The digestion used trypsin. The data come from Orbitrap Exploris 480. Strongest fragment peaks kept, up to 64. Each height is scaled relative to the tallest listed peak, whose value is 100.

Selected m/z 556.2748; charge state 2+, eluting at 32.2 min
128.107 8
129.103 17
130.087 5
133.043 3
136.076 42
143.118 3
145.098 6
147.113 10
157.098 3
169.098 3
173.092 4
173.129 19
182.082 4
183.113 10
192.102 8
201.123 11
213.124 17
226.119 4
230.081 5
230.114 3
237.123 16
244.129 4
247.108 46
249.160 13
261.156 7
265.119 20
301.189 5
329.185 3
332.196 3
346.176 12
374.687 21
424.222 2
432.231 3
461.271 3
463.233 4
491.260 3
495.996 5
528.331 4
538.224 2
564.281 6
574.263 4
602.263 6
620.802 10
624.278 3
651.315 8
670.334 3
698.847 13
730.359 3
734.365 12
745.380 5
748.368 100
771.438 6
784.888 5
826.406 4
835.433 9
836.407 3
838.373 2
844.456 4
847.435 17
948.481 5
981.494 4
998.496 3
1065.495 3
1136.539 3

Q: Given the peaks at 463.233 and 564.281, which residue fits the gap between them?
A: The observed gap, 101.048, agrees with the residue mass of threonine (T), 101.048.

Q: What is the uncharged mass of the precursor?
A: With 1.00728 as the proton mass, (m/z − 1.00728) × 2 = 1110.535 Da.

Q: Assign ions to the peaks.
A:
147.113 → y1
463.233 → y4
564.281 → y5
651.315 → y6
748.368 → y7
374.687 → y7^2
847.435 → y8
424.222 → y8^2
948.481 → y9
265.119 → b2
129.103 → y1-18
130.087 → y1-17
730.359 → y7-18
247.108 → b2-18
346.176 → b3-18
237.123 → a2
157.098 → GV internal
173.129 → TV-28 internal
183.113 → TV-18 internal
201.123 → TV internal
602.263 → PSTC(cam)GV internal
133.043 → C(cam) immonium
136.076 → Y immonium

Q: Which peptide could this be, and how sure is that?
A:
1. YTVPSTC(cam)GVK: 99%

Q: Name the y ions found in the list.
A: y1, y4, y5, y6, y7, y8 and y9.

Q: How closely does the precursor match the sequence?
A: The theoretical value, m/z 556.2762, yields a relative error of -2.6 ppm.